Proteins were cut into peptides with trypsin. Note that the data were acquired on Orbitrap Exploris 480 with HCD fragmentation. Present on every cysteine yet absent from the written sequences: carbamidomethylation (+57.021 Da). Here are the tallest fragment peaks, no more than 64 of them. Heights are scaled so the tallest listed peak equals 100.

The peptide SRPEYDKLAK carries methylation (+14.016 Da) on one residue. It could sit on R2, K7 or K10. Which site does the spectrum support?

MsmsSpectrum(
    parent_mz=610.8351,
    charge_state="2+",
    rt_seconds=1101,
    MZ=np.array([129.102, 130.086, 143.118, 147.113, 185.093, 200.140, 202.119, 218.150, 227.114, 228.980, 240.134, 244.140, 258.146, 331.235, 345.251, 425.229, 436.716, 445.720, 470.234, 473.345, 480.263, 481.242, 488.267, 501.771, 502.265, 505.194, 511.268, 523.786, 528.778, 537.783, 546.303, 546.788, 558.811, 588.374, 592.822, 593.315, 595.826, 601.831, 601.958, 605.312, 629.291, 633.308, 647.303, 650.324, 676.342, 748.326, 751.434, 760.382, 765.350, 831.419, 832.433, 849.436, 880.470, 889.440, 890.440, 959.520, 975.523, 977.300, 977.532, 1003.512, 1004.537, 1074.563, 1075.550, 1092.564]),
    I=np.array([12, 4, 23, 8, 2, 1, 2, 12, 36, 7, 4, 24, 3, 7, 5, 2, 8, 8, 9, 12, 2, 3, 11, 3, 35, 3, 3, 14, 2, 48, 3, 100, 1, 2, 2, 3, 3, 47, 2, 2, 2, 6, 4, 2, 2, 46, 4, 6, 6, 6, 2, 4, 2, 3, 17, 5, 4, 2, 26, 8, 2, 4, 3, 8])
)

K7 bears the modification, and the peptide is SRPEYDK[+14.0157]LAK. Compatible with b8++ at 502.265, b9++ at 537.783 and b7+ at 890.440: K7. Not compatible: K10. A modification at K7 accounts for b2+ at 244.140, b6+ at 748.326 and y8+ at 977.532, whereas one at R2 does not.

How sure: 90%
What each peak is:
147.113: y1+
218.150: y2+
331.235: y3+
473.345: y4+
588.374: y5+
751.434: y6+
880.470: y7+
977.532: y8+
244.140: b2+
470.234: b4+
633.308: b5+
748.326: b6+
890.440: b7+
445.720: b7++
1003.512: b8+
502.265: b8++
1074.563: b9+
537.783: b9++
129.102: y1-H2O+
130.086: y1-NH3+
200.140: y2-H2O+
959.520: y8-H2O+
480.263: y8-H2O++
558.811: y9-NH3++
227.114: b2-NH3+
436.716: b7-H2O++
528.778: b9-H2O++
975.523: a8+
601.831: parent-H2O++
258.146: int(DK[+14.0157])
505.194: int(PEYD)
647.303: int(PEYDK[+14.0157])
760.382: int(PEYDK[+14.0157]L)